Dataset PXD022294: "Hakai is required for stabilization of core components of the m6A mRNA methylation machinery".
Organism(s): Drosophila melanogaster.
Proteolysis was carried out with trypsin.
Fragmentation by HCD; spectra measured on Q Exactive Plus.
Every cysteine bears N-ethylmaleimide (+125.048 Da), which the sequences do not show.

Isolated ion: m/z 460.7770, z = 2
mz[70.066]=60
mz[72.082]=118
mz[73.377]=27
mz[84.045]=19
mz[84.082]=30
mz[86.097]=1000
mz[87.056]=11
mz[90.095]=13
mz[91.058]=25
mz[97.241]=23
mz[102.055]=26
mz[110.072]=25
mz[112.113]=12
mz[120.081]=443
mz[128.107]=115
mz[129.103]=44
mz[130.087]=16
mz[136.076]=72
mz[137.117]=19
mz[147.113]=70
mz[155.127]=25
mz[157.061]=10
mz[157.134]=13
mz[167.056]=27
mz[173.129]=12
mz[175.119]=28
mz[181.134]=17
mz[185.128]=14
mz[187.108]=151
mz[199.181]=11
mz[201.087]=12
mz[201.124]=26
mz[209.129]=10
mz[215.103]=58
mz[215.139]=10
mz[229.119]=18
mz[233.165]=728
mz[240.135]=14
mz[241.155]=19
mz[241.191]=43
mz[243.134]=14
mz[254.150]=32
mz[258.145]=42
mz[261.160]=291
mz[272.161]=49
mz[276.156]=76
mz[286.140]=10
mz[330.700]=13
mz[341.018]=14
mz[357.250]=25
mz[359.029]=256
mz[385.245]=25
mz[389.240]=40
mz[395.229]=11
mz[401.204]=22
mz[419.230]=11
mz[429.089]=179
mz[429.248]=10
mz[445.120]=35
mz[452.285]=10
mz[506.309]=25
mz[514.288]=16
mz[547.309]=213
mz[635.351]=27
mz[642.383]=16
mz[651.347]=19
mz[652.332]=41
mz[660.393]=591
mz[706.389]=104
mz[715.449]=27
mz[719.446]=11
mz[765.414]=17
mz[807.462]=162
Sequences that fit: {"LFLSAIEK": "99%"}
Modifications: none
Theoretical neutral mass: 919.5379 Da
Precursor error: +1.7 ppm
Bond coverage: 6 of 7
Source protein: Luciferin 4-monooxygenase (Dmel\CG6178, Q9VCC6)
Location: 271-278
Protein's organism: Drosophila melanogaster
Neutral mass: 919.539 Da
Residues whose order the peaks leave open: S4-A5
Peak identities: 84.045 imm. E-H2O | 84.082 imm. K-NH3 | 86.097 imm. L/I | 102.055 imm. E | 120.081 imm. F | 129.103 y1-H2O | 130.087 y1-NH3 | 147.113 y1 | 157.134 internal-AI-CO | 173.129 internal-LS-CO | 185.128 internal-AI | 201.124 internal-LS | 215.139 internal-IE-CO | 233.165 a2 | 243.134 internal-IE | 254.150 internal-LSA-H2O | 258.145 y2-H2O | 261.160 b2 | 272.161 internal-LSA | 276.156 y2 | 330.700 y6 2+ | 385.245 internal-LSAI | 389.240 y3 | 395.229 y7-H2O 2+ | 401.204 internal-SAIE | 419.230 internal-FLSA | 547.309 y5 | 642.383 y6-H2O | 660.393 y6 | 807.462 y7